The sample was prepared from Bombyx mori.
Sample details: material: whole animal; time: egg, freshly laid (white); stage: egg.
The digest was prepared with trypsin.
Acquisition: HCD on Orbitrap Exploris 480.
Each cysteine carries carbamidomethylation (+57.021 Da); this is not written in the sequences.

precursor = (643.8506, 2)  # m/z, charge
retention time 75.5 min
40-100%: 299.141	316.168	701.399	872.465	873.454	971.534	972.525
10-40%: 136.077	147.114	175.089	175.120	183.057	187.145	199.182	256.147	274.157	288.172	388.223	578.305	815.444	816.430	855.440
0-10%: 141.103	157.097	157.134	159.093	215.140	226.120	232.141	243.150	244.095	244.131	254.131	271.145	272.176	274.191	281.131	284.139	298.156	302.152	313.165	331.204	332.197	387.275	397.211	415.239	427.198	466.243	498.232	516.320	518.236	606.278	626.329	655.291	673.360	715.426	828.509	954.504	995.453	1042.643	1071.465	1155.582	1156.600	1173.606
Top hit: LW[Oxidation]VGNGQEIVR (prob. 90%)
Modifications: oxidation on W2 | Elemental formula: C57H91N17O17 | Backbone bonds with an ion: 9 of 10 | Observed mass: 1285.687 Da | Residues whose order the peaks leave open: G6-Q7
Explained peaks: y(8) (872.465); y(9) (971.534); b(2) (316.168); y(6) (701.399); a(2) (288.172); y(1) (175.120); int(W[Oxidation]V-28) (274.157); y(7) (815.444); y(8)-17 (855.440); y(10)-18(2+) (578.305); y(3) (387.275); y(9)-17 (954.504); y(4) (516.320); immonium W (159.093); y(2) (274.191); b(3) (415.239); int(VG) (157.097); y(10) (1173.606); b(2)-18 (298.156); int(W[Oxidation]V) (302.152)